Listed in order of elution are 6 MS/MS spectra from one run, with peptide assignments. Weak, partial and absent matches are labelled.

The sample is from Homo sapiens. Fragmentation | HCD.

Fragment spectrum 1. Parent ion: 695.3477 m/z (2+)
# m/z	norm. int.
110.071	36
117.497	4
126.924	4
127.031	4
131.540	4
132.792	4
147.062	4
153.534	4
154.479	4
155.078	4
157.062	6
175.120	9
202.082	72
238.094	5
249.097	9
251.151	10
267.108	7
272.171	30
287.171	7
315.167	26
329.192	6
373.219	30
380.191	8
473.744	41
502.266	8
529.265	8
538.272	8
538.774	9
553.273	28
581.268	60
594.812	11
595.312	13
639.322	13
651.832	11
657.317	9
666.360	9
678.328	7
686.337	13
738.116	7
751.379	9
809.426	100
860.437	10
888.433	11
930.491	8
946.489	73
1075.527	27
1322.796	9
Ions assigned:
y1 +R: 175.12
y2 +P: 272.17
y3 +T: 373.22
y4 +E: 502.27
y5 +H: 639.32
y7 +LG: 809.43
y8 +H: 946.49
y8++: 473.74
y9 +E: 1075.53
y9++: 538.27
y10++ +L: 594.81
y11++ +N: 651.83
b2 +SN: 202.08
b3 +L: 315.17
b5 +EH: 581.27
b7 +LG: 751.38
b8 +H: 888.43
y6-H2O: 678.33
y9-H2O++: 529.27
a3: 287.17
a5: 553.27
a8: 860.44
parent-H2O++: 686.34
int. EH-H2O: 249.10
int. HL: 251.15
int. EH: 267.11
int. LEH: 380.19
imm H: 110.07
y9++ isotope: 538.77
y10++ isotope: 595.31
Proposed sequence: SNLEHLGHETPR (prob. 99%)
Modifications: none; Elemental formula: C58H92N20O20; Calculated monoisotopic mass: 1388.6797 Da; Intensity explained: 88%; Taxon: Homo sapiens; Measured neutral mass: 1388.681 Da

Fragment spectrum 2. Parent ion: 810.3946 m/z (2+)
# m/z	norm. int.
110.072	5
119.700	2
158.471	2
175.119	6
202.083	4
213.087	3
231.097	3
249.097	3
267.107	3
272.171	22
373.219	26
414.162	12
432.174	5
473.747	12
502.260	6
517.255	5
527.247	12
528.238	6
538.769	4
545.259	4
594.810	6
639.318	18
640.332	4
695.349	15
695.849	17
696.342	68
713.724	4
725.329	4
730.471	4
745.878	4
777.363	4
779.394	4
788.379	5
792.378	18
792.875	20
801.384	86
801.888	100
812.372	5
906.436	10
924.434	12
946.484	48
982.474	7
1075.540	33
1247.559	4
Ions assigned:
y1 +R: 175.12
y2 +P: 272.17
y3 +T: 373.22
y4 +E: 502.26
y5 +H: 639.32
y6 +G: 696.34
y8 +HL: 946.48
y8++: 473.75
y9 +E: 1075.54
y10++ +L: 594.81
y12++ +SN: 695.35
y13++ +T: 745.88
b2 +ET: 231.10
b4 +SN: 432.17
b5 +L: 545.26
b8 +EHL: 924.43
b11 +GHE: 1247.56
b2-H2O: 213.09
b4-H2O: 414.16
b5-H2O: 527.25
b5-NH3: 528.24
b8-H2O: 906.44
parent-H2O++: 801.38
parent-NH3++: 801.89
int. SN: 202.08
int. EH-H2O: 249.10
int. EH: 267.11
imm H: 110.07
y12++ isotope: 695.85
Proposed sequence: ETSNLEHLGHETPR (prob. 99%)
Modifications: none; Elemental formula: C67H106N22O25; Calculated monoisotopic mass: 1618.7699 Da; Intensity explained: 86%; Taxon: Homo sapiens; Measured neutral mass: 1618.775 Da

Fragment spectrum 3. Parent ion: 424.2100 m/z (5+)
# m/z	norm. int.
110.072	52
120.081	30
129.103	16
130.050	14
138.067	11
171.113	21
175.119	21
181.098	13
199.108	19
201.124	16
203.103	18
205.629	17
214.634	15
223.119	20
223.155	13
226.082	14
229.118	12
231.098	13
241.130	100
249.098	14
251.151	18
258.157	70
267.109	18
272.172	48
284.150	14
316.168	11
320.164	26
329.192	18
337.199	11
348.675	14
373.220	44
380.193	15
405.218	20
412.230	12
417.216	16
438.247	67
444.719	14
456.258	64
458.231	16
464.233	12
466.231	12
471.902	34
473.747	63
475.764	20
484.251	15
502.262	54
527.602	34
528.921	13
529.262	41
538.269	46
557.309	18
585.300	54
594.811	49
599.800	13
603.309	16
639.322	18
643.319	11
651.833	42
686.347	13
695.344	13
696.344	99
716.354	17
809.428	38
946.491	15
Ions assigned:
y1 +R: 175.12
y2 +P: 272.17
y3 +T: 373.22
y4 +E: 502.26
y5 +H: 639.32
y5++: 320.16
y6 +G: 696.34
y6++: 348.68
y7 +L: 809.43
y7++: 405.22
y8 +H: 946.49
y8++: 473.75
y8+++: 316.17
y9++ +E: 538.27
y10++ +L: 594.81
y11++ +N: 651.83
y12++ +S: 695.34
y4-H2O: 484.25
y9-H2O++: 529.26
y11-NH3++: 643.32
y12-H2O++: 686.35
b3-NH3: 380.19
int. LG: 171.11
int. PT-H2O: 181.10
int. PT: 199.11
int. TE-CO: 203.10
int. HL-CO: 223.16
int. TE: 231.10
int. EH-H2O: 249.10
int. HL: 251.15
int. EH: 267.11
imm H: 110.07
Proposed sequence: (+42.01)-TRPTETSNLEHLGHETPR (prob. 90%)
Modifications: acetylation on the N-terminus; Elemental formula: C88H141N29O32; Calculated monoisotopic mass: 2116.0297 Da; Intensity explained: 53%; Taxon: Homo sapiens; Measured neutral mass: 2116.014 Da

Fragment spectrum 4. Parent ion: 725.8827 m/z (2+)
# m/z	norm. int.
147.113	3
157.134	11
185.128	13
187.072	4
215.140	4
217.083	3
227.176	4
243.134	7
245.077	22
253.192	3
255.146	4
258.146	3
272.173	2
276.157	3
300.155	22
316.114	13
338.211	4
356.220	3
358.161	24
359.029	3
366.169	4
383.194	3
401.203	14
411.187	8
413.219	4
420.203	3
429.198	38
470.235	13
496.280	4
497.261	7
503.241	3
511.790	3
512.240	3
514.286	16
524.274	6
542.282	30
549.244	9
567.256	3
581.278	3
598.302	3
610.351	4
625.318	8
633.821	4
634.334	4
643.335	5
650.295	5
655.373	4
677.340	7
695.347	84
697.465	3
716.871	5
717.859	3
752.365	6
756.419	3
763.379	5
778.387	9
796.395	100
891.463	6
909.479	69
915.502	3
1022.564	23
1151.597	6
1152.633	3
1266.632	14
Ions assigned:
y1 +K: 147.11
y2 +E: 276.16
y3 +H: 413.22
y4 +G: 470.24
y6 +PQ: 695.35
y7 +T: 796.40
y8 +I: 909.48
y9 +L: 1022.56
y9++: 511.79
y10 +E: 1151.60
y11 +D: 1266.63
y11++: 633.82
b2 +LA: 185.13
b3 +D: 300.16
b4 +E: 429.20
b5 +L: 542.28
b6 +I: 655.37
b7 +T: 756.42
y2-H2O: 258.15
y6-H2O: 677.34
y7-H2O: 778.39
y8-H2O: 891.46
b4-H2O: 411.19
b5-H2O: 524.27
a2: 157.13
a4: 401.20
a5: 514.29
parent-H2O++: 716.87
int. AD: 187.07
int. IT: 215.14
int. DE-CO: 217.08
int. LI: 227.18
int. EL: 243.13
int. DE: 245.08
int. ADE: 316.11
int. ELI: 356.22
int. DEL: 358.16
int. PQGH: 420.20
int. PQGHE: 549.24
Proposed sequence: LADELITPQGHEK (prob. 99%)
Modifications: none; Elemental formula: C63H103N17O22; Calculated monoisotopic mass: 1449.7464 Da; Intensity explained: 86%; Taxon: Homo sapiens; Measured neutral mass: 1449.751 Da

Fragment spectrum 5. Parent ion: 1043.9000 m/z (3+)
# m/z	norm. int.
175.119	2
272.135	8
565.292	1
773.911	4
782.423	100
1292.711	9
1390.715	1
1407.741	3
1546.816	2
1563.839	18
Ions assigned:
y1 +R: 175.12
y12: 1292.71
y13 +D: 1407.74
y14 +R: 1563.84
y14++: 782.42
y13-NH3: 1390.72
y14-NH3: 1546.82
y14-NH3++: 773.91
int. RD: 272.14
Proposed sequence: N(+0.98)NPFLPQASRLQAKRDPSPVSGPVHLFR (prob. 15%) / NN(+0.98)PFLPQASRLQAKRDPSPVSGPVHLFR (prob. 15%) / NNPFLPQASRLQAKRDPSPVSGPVHLFR picked at isotope +1 (prob. 10%) / NNPFLPQ(+0.98)ASRLQAKRDPSPVSGPVHLFR (prob. 10%)
Measured neutral mass: 3128.678 Da

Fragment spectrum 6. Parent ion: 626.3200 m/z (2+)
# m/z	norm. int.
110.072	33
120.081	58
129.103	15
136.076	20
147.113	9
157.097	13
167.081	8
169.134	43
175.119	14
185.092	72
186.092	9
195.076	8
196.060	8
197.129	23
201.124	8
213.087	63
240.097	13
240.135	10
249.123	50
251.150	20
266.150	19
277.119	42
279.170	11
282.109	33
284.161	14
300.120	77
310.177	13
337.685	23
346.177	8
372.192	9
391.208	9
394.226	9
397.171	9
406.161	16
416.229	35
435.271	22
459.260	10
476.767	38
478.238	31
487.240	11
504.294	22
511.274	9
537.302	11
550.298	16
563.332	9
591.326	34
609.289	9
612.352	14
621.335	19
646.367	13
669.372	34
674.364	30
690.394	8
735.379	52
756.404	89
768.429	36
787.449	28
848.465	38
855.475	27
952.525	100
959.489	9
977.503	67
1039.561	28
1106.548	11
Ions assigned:
y2 +LF: 279.17
y3 +H: 416.23
y5 +PV: 612.35
y6 +G: 669.37
y7 +S: 756.40
y8 +V: 855.48
y9 +P: 952.53
y9++: 476.77
y10 +S: 1039.56
b2 +DP: 213.09
b3 +S: 300.12
b4 +P: 397.17
b10++: 487.24
y10-H2O++: 511.27
b2-H2O: 195.08
b3-H2O: 282.11
a2: 185.09
int. PV-CO: 169.13
int. PV: 197.13
int. HL: 251.15
int. SPV-H2O: 266.15
int. SPV: 284.16
int. GPVH: 391.21
int. PVSGPV: 537.30
imm H: 110.07
imm F: 120.08
Proposed sequence: DPSPVSGPVHLF (prob. 90%)
Modifications: none; Elemental formula: C58H86N14O17; Calculated monoisotopic mass: 1250.6295 Da; Intensity explained: 54%; Taxon: Homo sapiens; Measured neutral mass: 1250.625 Da